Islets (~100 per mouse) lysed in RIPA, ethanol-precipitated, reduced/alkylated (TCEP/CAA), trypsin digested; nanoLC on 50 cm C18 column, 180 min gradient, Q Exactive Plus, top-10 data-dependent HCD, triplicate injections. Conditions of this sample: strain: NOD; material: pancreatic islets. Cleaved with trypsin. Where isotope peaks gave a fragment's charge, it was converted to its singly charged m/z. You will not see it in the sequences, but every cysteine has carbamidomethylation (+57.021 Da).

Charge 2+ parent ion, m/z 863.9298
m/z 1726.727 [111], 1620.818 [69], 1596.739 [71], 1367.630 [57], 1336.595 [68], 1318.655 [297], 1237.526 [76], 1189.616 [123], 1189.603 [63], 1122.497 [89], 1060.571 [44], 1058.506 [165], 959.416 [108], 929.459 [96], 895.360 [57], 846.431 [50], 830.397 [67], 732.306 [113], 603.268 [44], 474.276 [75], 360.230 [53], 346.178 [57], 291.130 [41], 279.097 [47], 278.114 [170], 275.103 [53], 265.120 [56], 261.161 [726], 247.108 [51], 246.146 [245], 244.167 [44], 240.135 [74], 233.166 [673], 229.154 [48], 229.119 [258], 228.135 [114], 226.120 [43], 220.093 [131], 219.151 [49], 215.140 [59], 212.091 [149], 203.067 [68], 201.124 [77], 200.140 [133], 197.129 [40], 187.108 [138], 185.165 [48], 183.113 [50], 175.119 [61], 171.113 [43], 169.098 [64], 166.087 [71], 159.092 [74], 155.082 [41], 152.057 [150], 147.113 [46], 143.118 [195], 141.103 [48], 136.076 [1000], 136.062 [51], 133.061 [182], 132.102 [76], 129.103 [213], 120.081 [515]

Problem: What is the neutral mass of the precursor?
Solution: 1725.845 Da; that is (m/z − 1.00728) times 2.

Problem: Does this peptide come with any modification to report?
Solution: No, there is none to report.

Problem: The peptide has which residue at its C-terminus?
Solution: Leucine or isoleucine (L/I).

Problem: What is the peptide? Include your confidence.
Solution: {"IFVGGIKEDTEEYNL": 0.99}

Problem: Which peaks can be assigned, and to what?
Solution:
immonium Y: 136.076
b_2: 261.161
a_2: 233.166
immonium F: 120.081
b_12: 1318.655
y_2-17: 229.119
y_2: 246.146
GI-28 internal: 143.118
YN internal: 278.114
b_11: 1189.616
y_2-18: 228.135
y_9-18: 1122.497
y_1: 132.102
b_5: 474.276
y_14-17: 1596.739
y_12: 1367.630
b_3: 360.230
b_10: 1060.571
GI internal: 171.113

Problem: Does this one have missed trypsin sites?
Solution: Cleavage did not occur after K7; the total is 1.

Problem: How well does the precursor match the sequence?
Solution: Calc. m/z 863.9303, error -0.6 ppm.